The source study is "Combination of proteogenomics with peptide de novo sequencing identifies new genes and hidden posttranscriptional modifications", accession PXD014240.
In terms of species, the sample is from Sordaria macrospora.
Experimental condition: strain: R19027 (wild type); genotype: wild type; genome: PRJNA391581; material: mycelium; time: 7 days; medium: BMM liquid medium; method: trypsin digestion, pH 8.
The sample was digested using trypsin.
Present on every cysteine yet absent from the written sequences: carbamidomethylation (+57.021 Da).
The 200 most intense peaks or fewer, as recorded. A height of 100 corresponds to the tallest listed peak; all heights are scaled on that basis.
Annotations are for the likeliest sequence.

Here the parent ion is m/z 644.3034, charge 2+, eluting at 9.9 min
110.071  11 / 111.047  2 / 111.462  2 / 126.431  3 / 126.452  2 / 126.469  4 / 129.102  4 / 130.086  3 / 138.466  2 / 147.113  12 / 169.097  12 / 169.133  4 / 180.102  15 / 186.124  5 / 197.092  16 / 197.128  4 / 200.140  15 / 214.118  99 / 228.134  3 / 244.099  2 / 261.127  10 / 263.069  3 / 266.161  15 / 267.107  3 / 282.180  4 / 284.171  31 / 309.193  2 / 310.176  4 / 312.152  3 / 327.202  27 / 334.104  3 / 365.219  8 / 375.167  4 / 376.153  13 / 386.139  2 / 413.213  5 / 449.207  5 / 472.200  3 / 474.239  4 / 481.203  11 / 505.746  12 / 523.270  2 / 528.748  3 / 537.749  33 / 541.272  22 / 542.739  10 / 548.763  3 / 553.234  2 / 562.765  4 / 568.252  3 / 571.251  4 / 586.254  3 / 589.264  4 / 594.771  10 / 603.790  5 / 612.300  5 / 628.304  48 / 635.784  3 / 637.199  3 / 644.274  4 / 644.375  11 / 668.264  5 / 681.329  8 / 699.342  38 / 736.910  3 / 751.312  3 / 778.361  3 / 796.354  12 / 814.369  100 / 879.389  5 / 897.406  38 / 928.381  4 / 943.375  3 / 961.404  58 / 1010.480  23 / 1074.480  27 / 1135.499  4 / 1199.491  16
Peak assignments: 147.11 (y1+ +K), 284.17 (y2+ +H), 413.21 (y3+ +E), 541.27 (y5+ +GA), 628.30 (y6+ +S), 699.34 (y7+ +A), 814.37 (y8+ +D), 961.40 (y9+ +M(ox)), 481.20 (y9++), 1074.48 (y10+ +L), 537.75 (y10++), 594.77 (y11++ +N), 214.12 (b2+ +VN), 327.20 (b3+ +L), 474.24 (b4+ +M(ox)), 589.26 (b5+ +D), 571.25 (b11++), 129.10 (y1-H2O+), 130.09 (y1-NH3+), 266.16 (y2-H2O+), 681.33 (y7-H2O+), 796.35 (y8-H2O+), 897.41 (y9-CH4SO+), 449.21 (y9-CH4SO++), 472.20 (y9-H2O++), 505.75 (y10-CH4SO++), 586.25 (y11-NH3++), 197.09 (b2-NH3+), 309.19 (b3-H2O+), 310.18 (b3-NH3+), 186.12 (a2+), 612.30 (parent-CH4SO++), 635.78 (parent-NH3++), 200.14 (internal NL-CO), 228.13 (internal NL), 261.13 (internal LM(ox)), 263.07 (internal M(ox)D), 267.11 (internal EH), 334.10 (internal M(ox)DA), 375.17 (internal NLM(ox)), 376.15 (internal LM(ox)D), 110.07 (immonium H)
Top candidate: VNLM(ox)DASGAEHK [firm, 99%]
Mods: oxidation on M4; Formula: C52H86N16O20S; Calculated mass: 1286.5925 Da; Mass error: -0.2 ppm; Explained intensity: 80%; From protein: CDC48 protein (SMACR_00109, A0A8S8ZNS3); Location: 16-27; Taxon: Sordaria macrospora; Residues the ladder does not order: G8-A9